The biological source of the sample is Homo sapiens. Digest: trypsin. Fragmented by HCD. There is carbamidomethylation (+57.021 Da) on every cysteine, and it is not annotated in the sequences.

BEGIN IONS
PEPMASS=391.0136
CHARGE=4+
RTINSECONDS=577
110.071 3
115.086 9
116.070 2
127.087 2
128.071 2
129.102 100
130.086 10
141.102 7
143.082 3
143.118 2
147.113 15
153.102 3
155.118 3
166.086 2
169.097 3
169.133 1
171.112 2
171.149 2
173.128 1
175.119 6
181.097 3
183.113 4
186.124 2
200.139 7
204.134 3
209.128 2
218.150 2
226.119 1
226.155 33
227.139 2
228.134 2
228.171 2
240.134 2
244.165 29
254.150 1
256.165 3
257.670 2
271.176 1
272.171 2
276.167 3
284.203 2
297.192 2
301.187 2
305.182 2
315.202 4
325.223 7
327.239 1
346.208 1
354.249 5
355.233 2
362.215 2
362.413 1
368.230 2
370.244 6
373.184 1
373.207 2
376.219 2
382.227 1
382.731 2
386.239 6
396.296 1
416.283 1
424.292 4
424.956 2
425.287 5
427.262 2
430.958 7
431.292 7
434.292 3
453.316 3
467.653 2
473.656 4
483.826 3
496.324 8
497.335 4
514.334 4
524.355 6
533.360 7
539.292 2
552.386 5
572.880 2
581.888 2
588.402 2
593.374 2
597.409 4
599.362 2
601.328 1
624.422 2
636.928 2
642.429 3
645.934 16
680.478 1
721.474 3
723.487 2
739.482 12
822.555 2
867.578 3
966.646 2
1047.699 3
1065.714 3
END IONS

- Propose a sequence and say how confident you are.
  AAKPKVVKPKKAAPK - very high

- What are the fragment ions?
  * 147.11 = y1 +K
* 244.17 = y2 +P
* 315.20 = y3 +A
* 386.24 = y4 +A
* 514.33 = y5 +K
* 257.67 = y5++
* 642.43 = y6 +K
* 739.48 = y7 +P
* 370.24 = y7++
* 867.58 = y8 +K
* 434.29 = y8++
* 966.65 = y9 +V
* 483.83 = y9++
* 1065.71 = y10 +V
* 533.36 = y10++
* 597.41 = y11++ +K
* 645.93 = y12++ +P
* 430.96 = y12+++
* 473.66 = y13+++ +K
* 497.34 = y14+++ +A
* 143.08 = b2 +AA
* 271.18 = b3 +K
* 368.23 = b4 +P
* 496.32 = b5 +K
* 822.56 = b8 +VVK
* 1047.70 = b10 +PK
* 524.36 = b10++
* 588.40 = b11++ +K
* 416.28 = b12+++ +A
* 129.10 = y1-H2O
* 130.09 = y1-NH3
* 226.16 = y2-H2O
* 227.14 = y2-NH3
* 297.19 = y3-H2O
* 254.15 = b3-NH3
* 127.09 = b3-H2O++
* 115.09 = a2
* 240.13 = AAP internal
* 325.22 = PKV internal
* 327.24 = KVV internal
* 354.25 = KPK internal
* 424.29 = PKVV internal
* 425.29 = AKPK internal
* 453.32 = KPKV internal
* 552.39 = PKVVK internal
* 593.37 = PKKAAP internal
* 431.29 = y12+++ iso1